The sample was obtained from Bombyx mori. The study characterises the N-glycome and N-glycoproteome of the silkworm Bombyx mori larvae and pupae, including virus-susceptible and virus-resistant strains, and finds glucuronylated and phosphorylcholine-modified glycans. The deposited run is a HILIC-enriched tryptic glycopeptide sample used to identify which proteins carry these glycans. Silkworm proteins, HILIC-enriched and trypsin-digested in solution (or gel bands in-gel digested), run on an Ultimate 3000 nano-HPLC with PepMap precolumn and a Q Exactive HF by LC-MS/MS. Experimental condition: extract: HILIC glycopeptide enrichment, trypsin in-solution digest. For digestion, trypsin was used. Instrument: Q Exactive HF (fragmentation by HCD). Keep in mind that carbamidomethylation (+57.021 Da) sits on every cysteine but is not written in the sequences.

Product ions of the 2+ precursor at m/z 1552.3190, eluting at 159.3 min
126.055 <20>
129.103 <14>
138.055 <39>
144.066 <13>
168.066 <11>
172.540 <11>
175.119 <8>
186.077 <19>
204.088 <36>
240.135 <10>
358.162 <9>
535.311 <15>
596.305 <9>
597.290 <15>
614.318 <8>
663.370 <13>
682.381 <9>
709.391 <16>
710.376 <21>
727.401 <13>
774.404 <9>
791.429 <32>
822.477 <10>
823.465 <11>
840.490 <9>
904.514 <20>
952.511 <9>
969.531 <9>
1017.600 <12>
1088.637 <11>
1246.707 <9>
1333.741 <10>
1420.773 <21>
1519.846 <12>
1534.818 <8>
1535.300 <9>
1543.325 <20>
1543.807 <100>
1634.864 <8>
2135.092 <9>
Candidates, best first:
  QKDELIIEGNSLEDVSSSAALIQQSTTVK [99%]
Modifications: none; Calculated mass: 3102.5932 Da; Precursor error: +9.7 ppm; Bond coverage: 15 of 28; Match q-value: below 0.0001; Protein match: Large ribosomal subunit protein uL6 (RpL9, Q5UAT1); Protein positions: 138-166; Organism: Bombyx mori; Precursor neutral mass: 3102.623 Da; Order not shown by the fragments: Q1-L5, G9-E13, S18-A19, S25-K29
Identified fragments:
ion	m/z
y5	535.311
y6 +Q	663.370
y7 +Q	791.429
y8 +I	904.514
y9 +L	1017.600
y10 +A	1088.637
y12 +SA	1246.707
y13 +S	1333.741
y14 +S	1420.773
y15 +V	1519.846
y16 +D	1634.864
y21	2135.092
b5	614.318
b6 +I	727.401
b7 +I	840.490
b8 +E	969.531
y1-H2O	129.103
y7-NH3	774.404
b2-NH3	240.135
b5-H2O	596.305
b5-NH3	597.290
b6-H2O	709.391
b6-NH3	710.376
b7-H2O	822.477
b7-NH3	823.465
b8-NH3	952.511
parent-NH3^2	1543.807
DEL internal	358.162